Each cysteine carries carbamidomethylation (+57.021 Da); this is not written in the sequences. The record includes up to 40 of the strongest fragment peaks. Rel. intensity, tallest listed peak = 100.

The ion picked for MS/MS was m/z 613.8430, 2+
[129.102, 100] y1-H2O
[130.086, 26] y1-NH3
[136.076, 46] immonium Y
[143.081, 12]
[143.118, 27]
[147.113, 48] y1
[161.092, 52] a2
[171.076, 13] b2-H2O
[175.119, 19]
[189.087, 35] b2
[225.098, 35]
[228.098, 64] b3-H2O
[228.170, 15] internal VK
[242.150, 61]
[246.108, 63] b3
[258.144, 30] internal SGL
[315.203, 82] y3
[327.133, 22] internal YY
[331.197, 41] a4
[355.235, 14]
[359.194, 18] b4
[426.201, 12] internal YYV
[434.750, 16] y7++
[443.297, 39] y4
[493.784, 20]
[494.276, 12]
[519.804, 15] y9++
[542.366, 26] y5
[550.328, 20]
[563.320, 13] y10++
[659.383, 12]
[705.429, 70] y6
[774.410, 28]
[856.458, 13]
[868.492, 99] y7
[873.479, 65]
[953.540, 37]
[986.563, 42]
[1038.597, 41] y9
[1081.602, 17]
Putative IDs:
#1 TSGLYYVKPAK, 99%
Chemical formula: C58H91N13O16
Bond coverage: 9 of 10
Cleavage: one end was not made by the enzyme

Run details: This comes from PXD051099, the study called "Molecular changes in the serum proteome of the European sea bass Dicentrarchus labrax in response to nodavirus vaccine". Taxon: Dicentrarchus labrax. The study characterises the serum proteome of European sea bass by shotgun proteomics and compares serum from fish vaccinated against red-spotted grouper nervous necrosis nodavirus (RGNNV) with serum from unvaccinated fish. Sample details: material: blood serum. The enzyme used for digestion was trypsin. Spectra from Orbitrap Exploris 480.